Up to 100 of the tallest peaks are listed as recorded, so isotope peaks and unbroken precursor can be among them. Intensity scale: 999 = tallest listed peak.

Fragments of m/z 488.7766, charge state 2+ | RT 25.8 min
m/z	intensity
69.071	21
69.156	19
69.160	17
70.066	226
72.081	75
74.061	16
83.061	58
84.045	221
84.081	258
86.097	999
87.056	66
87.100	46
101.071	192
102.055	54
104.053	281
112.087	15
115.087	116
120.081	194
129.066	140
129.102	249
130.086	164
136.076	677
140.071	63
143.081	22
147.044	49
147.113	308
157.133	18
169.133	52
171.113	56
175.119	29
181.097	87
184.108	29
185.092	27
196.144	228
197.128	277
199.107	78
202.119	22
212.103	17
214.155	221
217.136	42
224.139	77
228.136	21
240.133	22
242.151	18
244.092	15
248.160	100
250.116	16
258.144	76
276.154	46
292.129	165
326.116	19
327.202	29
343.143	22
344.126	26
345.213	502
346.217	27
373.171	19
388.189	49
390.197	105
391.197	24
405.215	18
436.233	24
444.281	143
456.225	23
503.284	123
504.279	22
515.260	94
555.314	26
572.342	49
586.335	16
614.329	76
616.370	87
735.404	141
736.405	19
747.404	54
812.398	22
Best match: QIYQVPTK, 99%
Molecular formula: C45H73N11O13 | Mass error: -0.3 ppm | Share of listed intensity explained: 72% | Neutral mass: 975.539 Da | Stretches of unproven order: Q1-I2
Annotated peaks: 70.07 (immonium P); 72.08 (immonium V); 74.06 (immonium T); 84.05 (immonium Q-NH3); 84.08 (immonium K-NH3); 86.10 (immonium L/I); 87.10 (immonium L/I isotope); 101.07 (a1); 129.10 (y1-H2O); 130.09 (y1-NH3); 136.08 (immonium Y); 147.11 (y1); 169.13 (VP-CO internal); 171.11 (PT-CO internal); 181.10 (PT-H2O internal); 197.13 (VP internal); 199.11 (PT internal); 214.16 (a2); 224.14 (b2-H2O); 228.14 (QV internal); 242.15 (b2); 248.16 (y2); 292.13 (YQ internal); 327.20 (y3-H2O); 345.21 (y3); 346.22 (y3 isotope); 388.19 (b3-NH3); 391.20 (YQV internal); 405.22 (b3); 444.28 (y4); 504.28 (IYQV internal); 515.26 (b4-H2O); 555.31 (y5-NH3); 572.34 (y5); 614.33 (b5-H2O); 735.40 (y6); 736.41 (y6 isotope)
Likely co-fragmented peptide: QTMLINEK, 2+, precursor 488.76. Ions: 276.15 (y2); 390.20 (y3); 503.28 (y4); 616.37 (y5); 747.40 (y6)

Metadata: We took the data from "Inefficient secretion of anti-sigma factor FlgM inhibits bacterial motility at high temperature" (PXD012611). In terms of species, the sample is from Escherichia coli. Protein cleavage by trypsin. The instrument in this experiment was Q Exactive.